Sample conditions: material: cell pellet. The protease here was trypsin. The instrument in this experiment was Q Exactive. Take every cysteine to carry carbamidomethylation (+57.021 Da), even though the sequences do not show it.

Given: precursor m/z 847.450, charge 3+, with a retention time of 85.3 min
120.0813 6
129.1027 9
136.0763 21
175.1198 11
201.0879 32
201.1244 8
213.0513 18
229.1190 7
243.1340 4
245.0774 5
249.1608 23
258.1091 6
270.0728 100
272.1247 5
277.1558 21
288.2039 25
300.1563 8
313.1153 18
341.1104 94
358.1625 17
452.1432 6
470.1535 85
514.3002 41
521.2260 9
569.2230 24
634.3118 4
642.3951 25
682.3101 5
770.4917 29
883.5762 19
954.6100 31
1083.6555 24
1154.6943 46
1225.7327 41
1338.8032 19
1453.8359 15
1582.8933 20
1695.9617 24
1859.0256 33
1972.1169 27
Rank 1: DN(-nh3)GAEVLYLEDLAAEAIKKPEIR (leaning)
Observed mass: 2539.328 Da
Peak assignments:
- b3, 270.0728
- b4, 341.1104
- b5, 470.1535
- y10, 1154.6943
- y11, 1225.7327
- y4, 514.3002
- y16, 1859.0256
- AE internal, 201.0879
- y8, 954.6100
- y6, 770.4917
- y17, 1972.1169
- y5, 642.3951
- y2, 288.2039
- y15, 1695.9617
- y9, 1083.6555
- b6, 569.2230
- LY-CO internal, 249.1608
- imm Y, 136.0763
- LY internal, 277.1558
- y14, 1582.8933
- y7, 883.5762
- y12, 1338.8032
- b2, 213.0513
- a4, 313.1153
- LED internal, 358.1625
- y13, 1453.8359
- y1, 175.1198
- YLED internal, 521.2260
- EV-CO internal, 201.1244
- AEV internal, 300.1563
- EV internal, 229.1190
- GAE internal, 258.1091
- b5-H2O, 452.1432
- AAE internal, 272.1247
- b7, 682.3101
- ED internal, 245.0774
- LE internal, 243.1340